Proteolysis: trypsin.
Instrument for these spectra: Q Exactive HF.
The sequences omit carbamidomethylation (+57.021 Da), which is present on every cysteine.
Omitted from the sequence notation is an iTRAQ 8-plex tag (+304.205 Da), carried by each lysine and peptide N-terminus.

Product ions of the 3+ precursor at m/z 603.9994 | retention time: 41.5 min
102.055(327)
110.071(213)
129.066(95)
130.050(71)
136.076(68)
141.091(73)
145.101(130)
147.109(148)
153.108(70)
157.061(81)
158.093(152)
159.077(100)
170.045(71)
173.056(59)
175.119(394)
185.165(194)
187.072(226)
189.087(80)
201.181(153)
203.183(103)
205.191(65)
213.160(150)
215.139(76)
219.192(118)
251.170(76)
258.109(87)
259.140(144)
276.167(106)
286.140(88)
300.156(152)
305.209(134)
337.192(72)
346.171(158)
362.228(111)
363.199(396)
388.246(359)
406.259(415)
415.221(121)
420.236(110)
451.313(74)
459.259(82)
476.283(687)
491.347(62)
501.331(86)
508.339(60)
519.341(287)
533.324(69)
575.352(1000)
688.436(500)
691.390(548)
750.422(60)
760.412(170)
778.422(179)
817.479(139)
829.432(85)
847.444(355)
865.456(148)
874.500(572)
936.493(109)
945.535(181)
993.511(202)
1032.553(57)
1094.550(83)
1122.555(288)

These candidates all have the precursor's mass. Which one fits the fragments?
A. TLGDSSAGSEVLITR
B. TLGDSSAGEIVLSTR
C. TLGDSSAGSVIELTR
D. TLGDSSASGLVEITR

Answer: B, TLGDSSAGEIVLSTR.

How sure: high, 99%
Annotated peaks:
* 102.06 = imm(E)
* 129.07 = internal-AG
* 158.09 = y1-NH3
* 159.08 = internal-SA
* 173.06 = internal-GD
* 175.12 = y1
* 185.17 = internal-IV-CO
* 187.07 = internal-GE
* 189.09 = internal-ST
* 213.16 = internal-IV
* 258.11 = internal-AGE
* 259.14 = y2-NH3
* 276.17 = y2
* 286.14 = internal-LGD
* 300.16 = internal-GEI
* 346.17 = y3-NH3
* 363.20 = y3
* 406.26 = b1
* 459.26 = y4-NH3
* 476.28 = y4
* 491.35 = a2
* 501.33 = b2-H2O
* 519.34 = b2
* 575.35 = y5
* 688.44 = y6
* 691.39 = b4
* 760.41 = b5-H2O
* 778.42 = b5
* 817.48 = y7
* 847.44 = b6-H2O
* 865.46 = b6
* 874.50 = y8
* 936.49 = b7
* 945.54 = y9
* 993.51 = b8
* 1032.55 = y10
* 1122.56 = b9